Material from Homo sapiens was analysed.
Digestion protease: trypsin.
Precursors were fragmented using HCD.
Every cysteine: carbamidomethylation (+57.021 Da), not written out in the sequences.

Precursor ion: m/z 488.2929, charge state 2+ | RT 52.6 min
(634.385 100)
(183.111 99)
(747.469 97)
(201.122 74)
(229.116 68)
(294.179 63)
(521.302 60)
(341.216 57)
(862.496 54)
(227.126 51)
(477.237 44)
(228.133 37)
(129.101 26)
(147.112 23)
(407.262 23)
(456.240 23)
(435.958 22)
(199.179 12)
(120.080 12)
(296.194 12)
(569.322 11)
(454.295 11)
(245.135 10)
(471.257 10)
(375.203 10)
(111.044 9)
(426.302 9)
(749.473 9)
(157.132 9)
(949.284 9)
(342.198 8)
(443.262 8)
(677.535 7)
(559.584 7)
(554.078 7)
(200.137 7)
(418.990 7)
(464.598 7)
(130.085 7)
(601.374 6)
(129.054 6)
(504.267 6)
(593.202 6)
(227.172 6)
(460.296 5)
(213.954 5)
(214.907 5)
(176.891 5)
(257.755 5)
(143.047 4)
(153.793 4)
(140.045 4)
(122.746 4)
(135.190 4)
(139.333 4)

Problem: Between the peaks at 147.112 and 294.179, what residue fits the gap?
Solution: The spacing comes out at 147.067. That corresponds to phenylalanine (F), residue mass 147.068.

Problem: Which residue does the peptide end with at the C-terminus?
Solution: K, lysine.

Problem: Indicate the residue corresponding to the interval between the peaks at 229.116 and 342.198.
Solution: Peak-to-peak difference 113.082; matches leucine or isoleucine (L/I), residue mass 113.084.

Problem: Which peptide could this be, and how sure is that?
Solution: LDILNIFK
Estimated confidence: 99%

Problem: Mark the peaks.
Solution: immonium F at 120.080, y1-H2O at 129.101, y1-NH3 at 130.085, y1 at 147.112, internal IL-CO at 199.179, internal LN-CO at 200.137, a2 at 201.122, internal IL at 227.172, internal LN at 228.133, b2 at 229.116, y2 at 294.179, internal ILN at 341.216, b3 at 342.198, y3 at 407.262, internal ILNI at 454.295, internal DILN at 456.240, y4 at 521.302, b5 at 569.322, y5 at 634.385, y6 at 747.469, y7 at 862.496

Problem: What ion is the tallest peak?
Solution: Assignment for m/z 634.385: y5, i.e. the last 5 residues (LNIFK), charge 1+.